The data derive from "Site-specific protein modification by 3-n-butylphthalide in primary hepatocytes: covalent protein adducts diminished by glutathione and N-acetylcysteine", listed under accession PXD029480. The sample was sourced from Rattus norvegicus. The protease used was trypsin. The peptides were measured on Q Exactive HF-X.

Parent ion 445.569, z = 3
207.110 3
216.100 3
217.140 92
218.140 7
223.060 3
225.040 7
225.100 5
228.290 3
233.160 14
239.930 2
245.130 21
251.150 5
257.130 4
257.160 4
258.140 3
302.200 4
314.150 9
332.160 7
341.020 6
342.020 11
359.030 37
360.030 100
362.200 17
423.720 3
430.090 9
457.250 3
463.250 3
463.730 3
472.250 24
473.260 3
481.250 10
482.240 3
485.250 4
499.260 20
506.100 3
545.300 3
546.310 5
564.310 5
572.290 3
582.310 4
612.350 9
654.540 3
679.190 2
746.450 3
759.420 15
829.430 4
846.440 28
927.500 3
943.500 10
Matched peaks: 217.140 is a2 | 245.130 is b2 | 251.150 is int. IH | 257.160 is y2-18 | 258.140 is y2-17 | 314.150 is int. FPS-18 | 332.160 is int. FPS | 362.200 is y3 | 423.720 is y7^2 | 463.250 is y8-18^2 | 463.730 is y8-17^2 | 472.250 is y8^2 | 481.250 is y4-18 | 482.240 is y4-17 | 485.250 is int. SFIH | 499.260 is y4 | 612.350 is y5 | 759.420 is y6 | 846.440 is y7 | 943.500 is y8
Top hit: MLFPSFIHSQK
Chance of being right: 0.99
Modifications: none
Monoisotopic mass: 1333.6853 Da
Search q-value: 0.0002
Residues whose order the peaks leave open: M1-L2, S9-K11